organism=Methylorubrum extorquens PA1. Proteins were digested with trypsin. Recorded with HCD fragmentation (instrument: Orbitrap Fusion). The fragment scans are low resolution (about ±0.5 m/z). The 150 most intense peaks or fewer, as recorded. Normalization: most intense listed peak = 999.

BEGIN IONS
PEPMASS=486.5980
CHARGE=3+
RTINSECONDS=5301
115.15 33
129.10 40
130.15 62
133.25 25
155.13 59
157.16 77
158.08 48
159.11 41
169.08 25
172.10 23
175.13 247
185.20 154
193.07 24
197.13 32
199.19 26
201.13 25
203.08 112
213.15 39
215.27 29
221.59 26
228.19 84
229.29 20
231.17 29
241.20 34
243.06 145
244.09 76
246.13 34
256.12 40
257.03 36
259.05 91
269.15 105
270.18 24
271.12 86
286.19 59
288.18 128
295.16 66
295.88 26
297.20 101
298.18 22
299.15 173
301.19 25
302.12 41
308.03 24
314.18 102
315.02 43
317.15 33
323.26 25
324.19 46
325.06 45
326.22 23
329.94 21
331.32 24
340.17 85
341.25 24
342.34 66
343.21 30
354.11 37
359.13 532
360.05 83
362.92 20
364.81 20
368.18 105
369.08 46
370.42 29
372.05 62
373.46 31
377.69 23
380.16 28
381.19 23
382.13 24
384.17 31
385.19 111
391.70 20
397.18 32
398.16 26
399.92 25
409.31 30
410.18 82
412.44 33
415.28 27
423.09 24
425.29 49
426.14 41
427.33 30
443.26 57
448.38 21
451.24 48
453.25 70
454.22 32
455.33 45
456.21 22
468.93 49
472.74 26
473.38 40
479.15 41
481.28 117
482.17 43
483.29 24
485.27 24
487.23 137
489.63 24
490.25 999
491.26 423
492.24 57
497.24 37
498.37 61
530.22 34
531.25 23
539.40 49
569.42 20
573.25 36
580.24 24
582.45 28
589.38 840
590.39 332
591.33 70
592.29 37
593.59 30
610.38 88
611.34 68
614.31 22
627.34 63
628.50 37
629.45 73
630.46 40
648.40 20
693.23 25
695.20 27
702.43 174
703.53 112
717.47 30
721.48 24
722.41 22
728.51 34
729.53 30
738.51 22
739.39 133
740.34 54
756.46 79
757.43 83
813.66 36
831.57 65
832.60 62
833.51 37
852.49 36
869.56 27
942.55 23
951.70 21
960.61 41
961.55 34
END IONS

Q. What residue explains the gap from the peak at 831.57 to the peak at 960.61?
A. Here the gap is 129.04, a match for glutamate (E) with its residue mass of 129.04.

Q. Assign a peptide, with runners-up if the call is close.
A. AGNAALEEIVMAIR [99%]

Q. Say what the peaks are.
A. 129.10: b2; 175.13: y1; 243.06: b3; 271.12: y2-NH3; 288.18: y2; 297.20: b4-NH3; 314.18: b4; 359.13: y3; 360.05: y3+i; 368.18: b5-NH3; 385.19: b5; 490.25: y4; 491.26: y4+i; 589.38: y5; 590.39: y5+i; 627.34: b7; 702.43: y6; 831.57: y7; 960.61: y8

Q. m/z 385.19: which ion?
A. The ion at m/z 385.19 is b5, corresponding to the first 5 residues (AGNAA), charge 1+.